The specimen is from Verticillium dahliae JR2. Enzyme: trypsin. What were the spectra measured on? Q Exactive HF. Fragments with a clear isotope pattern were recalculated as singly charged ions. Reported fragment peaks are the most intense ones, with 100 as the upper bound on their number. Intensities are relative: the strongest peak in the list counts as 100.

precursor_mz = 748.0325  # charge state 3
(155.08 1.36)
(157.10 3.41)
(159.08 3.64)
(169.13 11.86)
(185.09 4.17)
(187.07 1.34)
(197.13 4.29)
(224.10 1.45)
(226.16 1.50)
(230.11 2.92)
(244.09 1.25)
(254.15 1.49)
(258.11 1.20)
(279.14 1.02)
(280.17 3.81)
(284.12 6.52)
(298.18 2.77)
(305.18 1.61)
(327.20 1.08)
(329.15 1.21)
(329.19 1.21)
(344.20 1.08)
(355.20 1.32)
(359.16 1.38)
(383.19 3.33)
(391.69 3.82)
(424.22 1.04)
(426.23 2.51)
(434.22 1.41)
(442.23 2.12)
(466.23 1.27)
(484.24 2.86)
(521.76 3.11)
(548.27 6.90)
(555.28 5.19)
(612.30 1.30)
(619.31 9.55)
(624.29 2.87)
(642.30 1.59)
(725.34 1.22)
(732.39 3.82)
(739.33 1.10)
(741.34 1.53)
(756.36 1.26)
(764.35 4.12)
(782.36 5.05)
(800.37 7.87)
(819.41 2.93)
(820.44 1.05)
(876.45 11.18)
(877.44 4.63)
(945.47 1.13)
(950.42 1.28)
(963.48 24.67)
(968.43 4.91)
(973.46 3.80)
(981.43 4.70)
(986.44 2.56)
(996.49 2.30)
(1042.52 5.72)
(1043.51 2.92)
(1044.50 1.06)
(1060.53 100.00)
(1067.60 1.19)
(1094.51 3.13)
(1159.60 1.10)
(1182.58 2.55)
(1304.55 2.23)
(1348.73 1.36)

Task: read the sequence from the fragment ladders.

For precursor m/z 748.0325 and charge 3+: neutral mass 2241.076 Da.

Beginning at water plus a proton (19.018), read the y ions from the C-terminus:
y ion 305.18: +286.16 = residues not identified by this step
y ion 434.22: +129.04 = E
y ion 548.27: +114.05 = N
y ion 619.31: +71.04 = A
y ion 732.39: +113.08 = L/I
y ion 819.41: +87.02 = S
y ion 876.45: +57.04 = G
y ion 963.48: +87.03 = S
y ion 1060.53: +97.05 = P
y ion 1159.60: +99.07 = V
Last y ion to whole peptide (MH+): 1082.48 = residues not identified by this step

b ions read from the N-terminal end; the starting point is a proton (1.007):
b ion 187.07: +186.06 = a gap that could be W, or A + D, or E + G
b ion 284.12: +97.05 = P
b ion 383.19: +99.07 = V
b ion 484.24: +101.05 = T
b ion 612.30: +128.06 = Q
b ion 741.34: +129.04 = E
b ion 986.44: +245.10 = a gap that could be M + N

Joining the ladders at b 986.44 and y 1159.60: 97.05 = P

Together the steps give [186.06]PVTQE[245.10]PVPSGSLANE[286.16], with each open stretch written as its mass. Any L could be I.

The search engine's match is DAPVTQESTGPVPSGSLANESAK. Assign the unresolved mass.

- DA: calculated 186.064, observed 186.06
- STG: calculated 245.101, observed 245.10
- SAK: calculated 286.164, observed 286.16
Its calculated mass is 2241.076 Da, and the precursor gives 2241.076.

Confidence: 99%
Assignments: internal GP (155.08), internal PS-CO (157.10), a2 (159.08), internal PV-CO (169.13), internal PS (185.09), b2 (187.07), internal PV (197.13), internal TQ (230.11), internal NE (244.09), internal GPV (254.15), internal QE (258.11), internal PVT-H2O (280.17), b3 (284.12), internal PVT (298.18), y3 (305.18), internal PSGS (329.15), a4 (355.20), internal TQE (359.16), b4 (383.19), internal PVTQ (426.23), y4 (434.22), internal PSGSL (442.23), b5-H2O (466.23), b5 (484.24), y11-H2O++ (521.76), y5 (548.27), b6 (612.30), y6 (619.31), y7 (732.39), b7 (741.34), y8 (819.41), y9 (876.45), y10-H2O (945.47), y10 (963.48), b10-H2O (968.43), b10 (986.44), y11-H2O (1042.52), y11-NH3 (1043.51), y11 (1060.53), y12 (1159.60), b12 (1182.58)